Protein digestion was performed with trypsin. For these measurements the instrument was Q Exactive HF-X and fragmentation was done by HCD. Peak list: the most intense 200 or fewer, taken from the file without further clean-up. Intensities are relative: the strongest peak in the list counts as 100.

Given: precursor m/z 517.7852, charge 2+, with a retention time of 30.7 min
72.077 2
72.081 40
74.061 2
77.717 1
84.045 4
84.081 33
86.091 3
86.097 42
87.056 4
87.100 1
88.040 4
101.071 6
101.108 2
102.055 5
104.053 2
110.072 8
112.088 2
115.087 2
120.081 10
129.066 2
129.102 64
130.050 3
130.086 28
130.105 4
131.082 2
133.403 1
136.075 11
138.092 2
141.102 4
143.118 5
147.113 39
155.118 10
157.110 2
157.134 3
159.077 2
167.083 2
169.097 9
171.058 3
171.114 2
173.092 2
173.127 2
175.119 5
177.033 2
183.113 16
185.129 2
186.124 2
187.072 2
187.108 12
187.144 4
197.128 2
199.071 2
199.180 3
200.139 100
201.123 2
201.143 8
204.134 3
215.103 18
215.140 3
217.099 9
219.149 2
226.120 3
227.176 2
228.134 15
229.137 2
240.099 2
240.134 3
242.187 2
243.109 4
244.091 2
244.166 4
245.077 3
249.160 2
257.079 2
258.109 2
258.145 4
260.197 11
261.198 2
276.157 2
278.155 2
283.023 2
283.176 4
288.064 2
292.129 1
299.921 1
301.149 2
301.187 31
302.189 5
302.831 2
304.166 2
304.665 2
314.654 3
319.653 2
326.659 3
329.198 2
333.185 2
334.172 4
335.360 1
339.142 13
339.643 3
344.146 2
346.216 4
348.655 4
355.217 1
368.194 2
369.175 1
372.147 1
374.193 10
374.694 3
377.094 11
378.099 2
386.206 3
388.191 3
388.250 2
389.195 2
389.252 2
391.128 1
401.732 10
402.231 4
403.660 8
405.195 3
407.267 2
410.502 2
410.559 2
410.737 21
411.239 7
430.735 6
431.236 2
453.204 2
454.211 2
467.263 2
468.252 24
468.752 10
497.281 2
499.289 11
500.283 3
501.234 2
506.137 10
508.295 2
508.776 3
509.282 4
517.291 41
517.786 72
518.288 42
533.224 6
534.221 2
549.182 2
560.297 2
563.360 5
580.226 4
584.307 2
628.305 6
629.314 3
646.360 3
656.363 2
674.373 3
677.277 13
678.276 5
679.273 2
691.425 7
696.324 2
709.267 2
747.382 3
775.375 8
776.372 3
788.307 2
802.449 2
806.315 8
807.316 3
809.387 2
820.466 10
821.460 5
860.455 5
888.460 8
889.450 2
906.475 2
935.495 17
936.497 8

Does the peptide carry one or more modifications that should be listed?
Negative.

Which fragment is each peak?
517.786 precursor²⁺; 129.102 y(1)-H2O; 518.288 precursor²⁺+i; 86.097 imm. L/I; 72.081 imm. V; 147.113 y(1); 84.081 imm. K-NH3; 130.086 y(1)-NH3; 468.252 y(7)²⁺; 410.737 y(6)²⁺; 215.103 b(2); 935.495 y(7); 187.108 a(2); 260.197 y(2); 820.466 y(6); 120.081 imm. F; 401.732 y(6)-H2O²⁺; 468.752 y(7)²⁺+i; 888.460 b(7); 775.375 b(6); 936.497 y(7)+i; 411.239 y(6)²⁺+i; 691.425 y(5); 101.071 imm. Q; 628.305 b(5); 102.055 imm. E; 130.105 y(1)-H2O+i; 84.045 imm. E-H2O; 346.216 y(5)²⁺; 402.231 y(6)-H2O²⁺+i; 509.282 precursor-H2O²⁺+i; 88.040 imm. D; 508.776 precursor-H2O²⁺; 776.372 b(6)+i; 314.654 b(5)²⁺; 388.191 b(6)²⁺; 747.382 a(6); 112.088 imm. R-NH3; 802.449 y(6)-H2O; 407.267 y(3); 261.198 y(2)+i; 389.252 y(3)-H2O; 242.187 y(2)-H2O; 344.146 b(3); 101.108 imm. K; 87.100 imm. L/I+i

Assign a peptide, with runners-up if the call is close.
VDEQRFLK
Assignment confidence: firm, 99%
Also possible: none in contention

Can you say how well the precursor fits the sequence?
m/z calculated: 517.7851. Resulting error: +0.2 ppm.

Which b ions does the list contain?
b2, b3, b5, b6 and b7.